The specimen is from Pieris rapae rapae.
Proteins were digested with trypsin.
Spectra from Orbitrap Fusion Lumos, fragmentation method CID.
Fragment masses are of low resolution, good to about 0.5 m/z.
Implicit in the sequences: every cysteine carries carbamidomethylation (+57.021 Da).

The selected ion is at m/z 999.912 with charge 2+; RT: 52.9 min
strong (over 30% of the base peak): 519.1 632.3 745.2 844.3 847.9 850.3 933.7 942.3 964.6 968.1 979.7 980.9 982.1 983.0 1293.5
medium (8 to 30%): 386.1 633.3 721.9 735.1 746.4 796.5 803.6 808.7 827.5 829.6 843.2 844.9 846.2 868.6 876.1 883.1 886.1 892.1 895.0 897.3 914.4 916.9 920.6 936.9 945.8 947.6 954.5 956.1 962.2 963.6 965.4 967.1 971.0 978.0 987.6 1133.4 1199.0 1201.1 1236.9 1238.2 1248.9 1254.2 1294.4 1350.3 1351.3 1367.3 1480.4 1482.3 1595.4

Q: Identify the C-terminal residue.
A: Lysine, symbol K.

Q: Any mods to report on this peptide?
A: No modifications to list.

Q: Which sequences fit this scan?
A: TDNCNTCECVIIDEQK - 99%

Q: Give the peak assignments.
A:
mz,ion
519.1,y(4)
745.2,y(6)
632.3,y(5)
1293.5,y(10)
844.3,y(7)
746.4,y(6) isotope
633.3,y(5) isotope
1254.2,b(10)
892.1,y(14)^2+
1350.3,b(11)-NH3
1367.3,b(11)
1480.4,b(12)
1294.4,y(10) isotope
386.1,y(3)-H2O
1133.4,y(9)
1595.4,b(13)
1351.3,b(11)-NH3 isotope

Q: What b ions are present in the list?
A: b10, b11, b12 and b13.

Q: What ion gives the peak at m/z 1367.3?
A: The ion observed at m/z 1367.3 is b(11). It represents the first 11 residues (TDNCNTCECVI), charge 1+.

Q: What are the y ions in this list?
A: y4, y5, y6, y7, y9, y10 and y14.